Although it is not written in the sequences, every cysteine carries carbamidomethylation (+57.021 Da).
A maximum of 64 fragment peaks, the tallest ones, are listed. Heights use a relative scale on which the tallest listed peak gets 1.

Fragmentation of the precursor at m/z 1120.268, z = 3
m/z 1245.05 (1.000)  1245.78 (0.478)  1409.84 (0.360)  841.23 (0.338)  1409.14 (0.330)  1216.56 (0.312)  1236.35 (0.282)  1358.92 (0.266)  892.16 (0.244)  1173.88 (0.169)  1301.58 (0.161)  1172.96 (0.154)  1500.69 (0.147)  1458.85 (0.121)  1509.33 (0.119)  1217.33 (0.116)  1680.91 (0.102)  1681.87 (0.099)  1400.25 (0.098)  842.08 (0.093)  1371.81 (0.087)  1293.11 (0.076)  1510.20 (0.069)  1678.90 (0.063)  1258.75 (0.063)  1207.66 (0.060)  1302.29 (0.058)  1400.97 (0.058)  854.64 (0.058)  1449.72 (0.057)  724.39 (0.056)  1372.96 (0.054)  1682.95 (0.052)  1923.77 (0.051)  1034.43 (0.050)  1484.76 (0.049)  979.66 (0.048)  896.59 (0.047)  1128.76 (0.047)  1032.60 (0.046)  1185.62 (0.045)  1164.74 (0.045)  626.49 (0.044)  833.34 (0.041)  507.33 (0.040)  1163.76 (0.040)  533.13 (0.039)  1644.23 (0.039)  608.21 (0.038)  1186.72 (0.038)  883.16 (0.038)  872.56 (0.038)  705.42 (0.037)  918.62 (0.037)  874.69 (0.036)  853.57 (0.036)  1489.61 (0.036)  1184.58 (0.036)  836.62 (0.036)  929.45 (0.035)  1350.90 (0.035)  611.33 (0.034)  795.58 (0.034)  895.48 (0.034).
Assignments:
m/z 611.33: y5
m/z 724.39: y6 +I
m/z 795.58: y7 +A
m/z 1371.81: y12
m/z 1484.76: y13 +I
m/z 1680.91: y15 +PV
m/z 841.23: y15²⁺
m/z 1172.96: y22²⁺
m/z 1216.56: y23²⁺ +S
m/z 1245.05: y24²⁺ +G
m/z 1301.58: y25²⁺ +I
m/z 1409.14: y27²⁺ +TN
m/z 1128.76: b12
m/z 1185.62: b13 +G
m/z 1678.90: b18
m/z 1163.76: y22-H2O²⁺
m/z 626.49: b7-H2O
m/z 853.57: b9-H2O
m/z 1186.72: b13 isotope
m/z 1372.96: y12 isotope
m/z 1681.87: y15 isotope
Rank 1: GATITVTNIGSIGGTYATPVINHPEVAILGMYK (0.90)
Modifications: none
Chemical formula: C151H244N38O46S
Calculated monoisotopic mass: 3357.7643 Da
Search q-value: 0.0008
Neutral mass: 3357.782 Da

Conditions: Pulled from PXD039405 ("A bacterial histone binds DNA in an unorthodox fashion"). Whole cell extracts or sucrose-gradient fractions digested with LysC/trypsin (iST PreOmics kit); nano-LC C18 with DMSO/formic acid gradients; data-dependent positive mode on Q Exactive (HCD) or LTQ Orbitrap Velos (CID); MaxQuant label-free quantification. Sample details: organism: Bdellovibrio bacteriovorus; material: cells; extract: sucrose gradient top fraction (soluble cytosolic proteins); method: LTQ Orbitrap Velos, CID, 120 min stepped gradient. Digestion: trypsin. For these spectra the fragmentation method was CID. Fragments were measured at unit resolution, so match them within 0.5 m/z.